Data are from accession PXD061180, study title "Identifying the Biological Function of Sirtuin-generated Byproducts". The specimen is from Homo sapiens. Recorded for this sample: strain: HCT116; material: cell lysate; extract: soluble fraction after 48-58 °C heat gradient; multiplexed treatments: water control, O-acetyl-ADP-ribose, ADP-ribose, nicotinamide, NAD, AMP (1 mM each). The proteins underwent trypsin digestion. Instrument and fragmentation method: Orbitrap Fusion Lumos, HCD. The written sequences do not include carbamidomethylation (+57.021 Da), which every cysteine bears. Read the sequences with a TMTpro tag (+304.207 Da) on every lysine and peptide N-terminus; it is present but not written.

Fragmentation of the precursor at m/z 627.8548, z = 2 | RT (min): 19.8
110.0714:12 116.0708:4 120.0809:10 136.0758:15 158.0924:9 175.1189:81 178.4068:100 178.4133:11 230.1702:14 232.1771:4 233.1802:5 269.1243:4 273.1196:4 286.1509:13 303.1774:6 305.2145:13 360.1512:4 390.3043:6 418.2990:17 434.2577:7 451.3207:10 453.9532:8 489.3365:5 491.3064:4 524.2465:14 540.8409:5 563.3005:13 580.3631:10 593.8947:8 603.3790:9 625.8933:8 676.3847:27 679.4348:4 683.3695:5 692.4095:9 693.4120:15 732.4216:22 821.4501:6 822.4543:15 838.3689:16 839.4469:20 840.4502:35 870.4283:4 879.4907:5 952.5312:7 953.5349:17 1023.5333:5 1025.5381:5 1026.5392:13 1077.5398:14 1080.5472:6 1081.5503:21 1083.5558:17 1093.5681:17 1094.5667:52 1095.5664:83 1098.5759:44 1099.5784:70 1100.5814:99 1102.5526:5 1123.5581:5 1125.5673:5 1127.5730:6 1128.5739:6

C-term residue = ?
It is arginine (R).

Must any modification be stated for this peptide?
Modifications to report: none.

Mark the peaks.
175.1189 y_1, 303.1774 y_2, 692.4095 y_5, 821.4501 y_6, 434.2577 b_1, 563.3005 b_2, 676.3847 b_3, 839.4469 b_4, 952.5312 b_5, 158.0924 y_1-NH3, 286.1509 y_2-NH3, 136.0758 Imm-Y, 305.2145 whole tag

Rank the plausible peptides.
EELYLQR (almost certain, 99%)

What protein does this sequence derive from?
Structural maintenance of chromosomes protein 4 (SMC4, Q9NTJ3), residues 1100 to 1106.

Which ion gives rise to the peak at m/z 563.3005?
The peak at m/z 563.3005 is b_2: the first 2 residues (EE), charge 1+.